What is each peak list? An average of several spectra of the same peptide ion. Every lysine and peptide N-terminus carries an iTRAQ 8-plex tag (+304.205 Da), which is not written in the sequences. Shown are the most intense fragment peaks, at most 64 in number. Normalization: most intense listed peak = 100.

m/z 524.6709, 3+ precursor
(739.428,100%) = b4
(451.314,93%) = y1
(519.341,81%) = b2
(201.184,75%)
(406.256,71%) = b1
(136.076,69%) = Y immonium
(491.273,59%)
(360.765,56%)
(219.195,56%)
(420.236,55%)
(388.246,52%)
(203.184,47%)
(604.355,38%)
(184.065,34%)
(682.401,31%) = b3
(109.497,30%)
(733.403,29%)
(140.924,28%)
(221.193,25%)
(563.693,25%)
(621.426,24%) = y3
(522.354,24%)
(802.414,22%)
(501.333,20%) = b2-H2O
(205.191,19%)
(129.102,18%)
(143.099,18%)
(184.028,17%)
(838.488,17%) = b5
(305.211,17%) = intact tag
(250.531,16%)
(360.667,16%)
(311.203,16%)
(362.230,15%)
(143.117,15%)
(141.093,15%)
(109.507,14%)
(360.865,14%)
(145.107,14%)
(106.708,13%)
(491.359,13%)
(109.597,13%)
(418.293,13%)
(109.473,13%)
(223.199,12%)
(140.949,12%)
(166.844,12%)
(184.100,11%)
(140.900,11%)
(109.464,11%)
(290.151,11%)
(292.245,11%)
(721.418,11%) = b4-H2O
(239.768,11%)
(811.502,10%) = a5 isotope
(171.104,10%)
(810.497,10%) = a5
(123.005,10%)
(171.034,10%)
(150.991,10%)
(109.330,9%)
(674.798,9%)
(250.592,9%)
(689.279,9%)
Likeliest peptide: TIYGVLGIK, 99%
Modifications: only the fixed ones
Formula: C60[13C]14H126N16[15N]2O18
Calculated mass: 1570.9908 Da
Cleavages seen: 7 of 8
Order not shown by the fragments: G7-I8

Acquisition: The analysed material came from Arabidopsis thaliana. Ions fragmented via HCD.